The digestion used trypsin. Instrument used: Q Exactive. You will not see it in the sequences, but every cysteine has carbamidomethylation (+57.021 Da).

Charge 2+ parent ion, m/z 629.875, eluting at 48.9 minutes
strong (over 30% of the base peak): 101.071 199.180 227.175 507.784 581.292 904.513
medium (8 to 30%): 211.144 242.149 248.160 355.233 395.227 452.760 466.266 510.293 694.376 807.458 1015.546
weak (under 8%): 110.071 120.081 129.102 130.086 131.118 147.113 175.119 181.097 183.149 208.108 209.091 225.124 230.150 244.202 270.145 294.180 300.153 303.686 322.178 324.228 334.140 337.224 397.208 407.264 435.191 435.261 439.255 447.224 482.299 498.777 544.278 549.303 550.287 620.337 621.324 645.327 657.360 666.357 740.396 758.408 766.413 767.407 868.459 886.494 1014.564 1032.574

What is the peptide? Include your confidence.
LIQPLIDAFTK 99%

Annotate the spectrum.
147.113,y1
248.160,y2
395.227,y3
466.266,y4
581.292,y5
694.376,y6
807.458,y7
904.513,y8
452.760,y8^2
1032.574,y9
227.175,b2
355.233,b3
129.102,y1-18
130.086,y1-17
230.150,y2-18
886.494,y8-18
1014.564,y9-18
1015.546,y9-17
507.784,y9-18^2
337.224,b3-18
435.261,b4-17
199.180,a2
183.149,internal PL-28
211.144,internal PL
242.149,internal IQ
300.153,internal IDA
324.228,internal PLI
334.140,internal DAF
439.255,internal PLID
447.224,internal IDAF
510.293,internal PLIDA
657.360,internal PLIDAF
101.071,imm Q
120.081,imm F